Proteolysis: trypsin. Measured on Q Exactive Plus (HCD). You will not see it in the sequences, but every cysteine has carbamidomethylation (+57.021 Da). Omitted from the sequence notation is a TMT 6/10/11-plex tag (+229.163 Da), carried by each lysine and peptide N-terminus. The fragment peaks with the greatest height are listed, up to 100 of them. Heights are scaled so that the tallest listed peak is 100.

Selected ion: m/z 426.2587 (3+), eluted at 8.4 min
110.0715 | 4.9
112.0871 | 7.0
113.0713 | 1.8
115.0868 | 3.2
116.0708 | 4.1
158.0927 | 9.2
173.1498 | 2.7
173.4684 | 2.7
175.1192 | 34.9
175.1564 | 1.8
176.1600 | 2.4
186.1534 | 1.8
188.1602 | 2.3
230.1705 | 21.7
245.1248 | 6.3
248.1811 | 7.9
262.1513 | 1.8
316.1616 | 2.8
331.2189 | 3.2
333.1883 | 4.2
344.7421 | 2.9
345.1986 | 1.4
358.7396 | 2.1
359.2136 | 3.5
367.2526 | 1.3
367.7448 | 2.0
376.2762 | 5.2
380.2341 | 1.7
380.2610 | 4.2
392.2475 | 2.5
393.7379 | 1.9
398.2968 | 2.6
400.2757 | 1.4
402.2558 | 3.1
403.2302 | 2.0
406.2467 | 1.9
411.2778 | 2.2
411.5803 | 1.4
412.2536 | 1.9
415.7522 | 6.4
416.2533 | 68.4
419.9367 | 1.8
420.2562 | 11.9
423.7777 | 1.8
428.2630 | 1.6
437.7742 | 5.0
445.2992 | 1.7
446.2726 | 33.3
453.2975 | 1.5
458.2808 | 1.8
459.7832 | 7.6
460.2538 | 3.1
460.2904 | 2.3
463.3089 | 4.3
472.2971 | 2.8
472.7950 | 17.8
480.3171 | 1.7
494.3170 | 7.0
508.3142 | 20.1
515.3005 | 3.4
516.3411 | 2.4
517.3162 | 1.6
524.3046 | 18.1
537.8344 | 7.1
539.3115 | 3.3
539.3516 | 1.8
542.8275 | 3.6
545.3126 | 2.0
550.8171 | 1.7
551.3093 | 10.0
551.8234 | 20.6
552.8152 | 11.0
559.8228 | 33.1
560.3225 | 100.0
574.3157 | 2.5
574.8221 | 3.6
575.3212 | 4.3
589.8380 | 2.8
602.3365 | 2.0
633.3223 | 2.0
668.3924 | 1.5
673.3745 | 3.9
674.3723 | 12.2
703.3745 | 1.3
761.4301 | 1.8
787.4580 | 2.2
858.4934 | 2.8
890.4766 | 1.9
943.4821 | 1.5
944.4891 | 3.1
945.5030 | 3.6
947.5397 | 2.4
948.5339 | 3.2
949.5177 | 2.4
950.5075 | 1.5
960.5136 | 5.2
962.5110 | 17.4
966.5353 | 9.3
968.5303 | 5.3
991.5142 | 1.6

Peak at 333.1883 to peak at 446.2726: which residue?
Gap: 113.0843 | Match: leucine or isoleucine (L/I) | Residue mass: 113.0841

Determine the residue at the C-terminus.
Arginine [R].

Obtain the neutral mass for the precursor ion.
1275.754 Da, from (m/z − 1.00728) × 3.

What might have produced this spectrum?
EKDIASR
Confidence in the match: almost certain, 99%
Competing matches: none in contention

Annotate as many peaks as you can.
[(175.1192, "y1"), (262.1513, "y2"), (333.1883, "y3"), (446.2726, "y4"), (459.7832, "y6(2+)"), (359.2136, "b1"), (358.7396, "b2(2+)"), (416.2533, "b3(2+)"), (472.7950, "b4(2+)"), (508.3142, "b5(2+)"), (158.0927, "y1-NH3"), (245.1248, "y2-NH3"), (316.1616, "y3-NH3"), (428.2630, "y4-H2O"), (542.8275, "b6-H2O(2+)"), (331.2189, "a1"), (420.2562, "prec-H2O(3+)"), (112.0871, "R-NH3 immonium"), (230.1705, "intact tag")]

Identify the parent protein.
Putative heat shock protein (CTHT_0058070, G0SCQ6, Chaetomium thermophilum), residues 353 to 359.

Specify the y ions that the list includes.
y1, y2, y3, y4 and y6.